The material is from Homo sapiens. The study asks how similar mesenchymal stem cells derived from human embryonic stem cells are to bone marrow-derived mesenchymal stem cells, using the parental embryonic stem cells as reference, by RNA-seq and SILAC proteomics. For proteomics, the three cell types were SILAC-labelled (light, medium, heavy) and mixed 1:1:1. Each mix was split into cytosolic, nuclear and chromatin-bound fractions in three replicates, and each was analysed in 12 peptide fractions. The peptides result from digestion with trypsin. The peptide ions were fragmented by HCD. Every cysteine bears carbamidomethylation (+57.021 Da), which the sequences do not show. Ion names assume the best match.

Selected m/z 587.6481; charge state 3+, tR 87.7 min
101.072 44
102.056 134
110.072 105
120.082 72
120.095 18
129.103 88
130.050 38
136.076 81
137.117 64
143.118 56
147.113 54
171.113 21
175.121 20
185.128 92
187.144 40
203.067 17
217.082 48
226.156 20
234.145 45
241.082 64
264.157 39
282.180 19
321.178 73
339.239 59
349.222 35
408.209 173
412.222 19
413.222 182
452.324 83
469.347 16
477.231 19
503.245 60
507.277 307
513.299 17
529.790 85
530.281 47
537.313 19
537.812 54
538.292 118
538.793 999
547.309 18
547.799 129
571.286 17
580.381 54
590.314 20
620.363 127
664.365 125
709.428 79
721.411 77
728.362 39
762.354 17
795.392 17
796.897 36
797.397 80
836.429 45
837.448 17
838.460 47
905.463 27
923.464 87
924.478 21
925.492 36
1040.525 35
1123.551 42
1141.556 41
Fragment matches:
  147.113 y1
  234.145 y2
  321.178 y3
  408.209 y4
  507.277 y5
  620.363 y6
  721.411 y7
  836.429 y8
  923.464 y9
  226.156 b2
  339.239 b3
  452.324 b4
  580.381 b5
  709.428 b6
  838.460 b7
  925.492 b8
  1040.525 b9
  1141.556 b10
  571.286 b10++
  129.103 y1-H2O
  905.463 y9-H2O
  282.180 b5-NH3++
  1123.551 b10-H2O
  101.072 imm(Q)
  102.056 imm(E)
Leading candidate: KPLIQEESDTIVSSSK
Reliability: 0.99
Precursor error: +1.2 ppm; Share of listed intensity explained: 38%; Bond coverage: 14 of 15; Protein match: Nucleosome-remodeling factor subunit BPTF (BPTF, Q12830); Position in protein: 1361-1376; Measured neutral mass: 1759.922 Da; Residues whose order the peaks leave open: K1-P2